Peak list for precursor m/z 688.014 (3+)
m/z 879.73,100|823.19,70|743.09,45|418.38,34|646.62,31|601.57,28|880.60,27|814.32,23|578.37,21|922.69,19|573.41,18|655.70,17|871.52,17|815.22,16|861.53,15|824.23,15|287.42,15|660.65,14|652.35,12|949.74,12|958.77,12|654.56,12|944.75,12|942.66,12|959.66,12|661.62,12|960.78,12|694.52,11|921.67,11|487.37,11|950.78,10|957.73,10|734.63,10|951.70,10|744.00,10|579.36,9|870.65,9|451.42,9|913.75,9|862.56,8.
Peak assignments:
* 573.41 = y4
* 287.42 = y4(2+)
* 601.57 = y10(2+)
* 694.52 = y12(2+)
* 743.09 = y13(2+)
* 823.19 = y14(2+)
* 418.38 = b1
* 578.37 = b2
* 861.53 = b5
* 944.75 = b14(2+)
* 871.52 = y7-NH3
* 579.36 = b2 13C
* 862.56 = b5 13C
Peptide call: [+304.2054]-IC[+57.0215]PGENQAAEDELRR
Confidence: 0.99
Modified residues: an iTRAQ 8-plex tag on the N-terminus and carbamidomethylation on C2; Molecular formula: C77[13C]7H140N27[15N]O30S; Calculated monoisotopic mass: 2061.0216 Da; Intensity explained: 40%; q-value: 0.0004; Protein: Mismatch repair endonuclease PMS2 (Pms2, B1H246); Order not shown by the fragments: G4-E5, N6-D11, E12-R14

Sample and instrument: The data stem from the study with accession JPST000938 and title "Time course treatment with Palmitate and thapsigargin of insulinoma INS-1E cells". Taxonomy: Rattus rattus. The sample: material: INS-1E insulinoma cells; strain: INS-1E. The peptides come from proteins digested with trypsin. MS2 spectra: CID, acquired on LTQ Orbitrap Velos. Expect fragment mass errors of up to 0.5 m/z.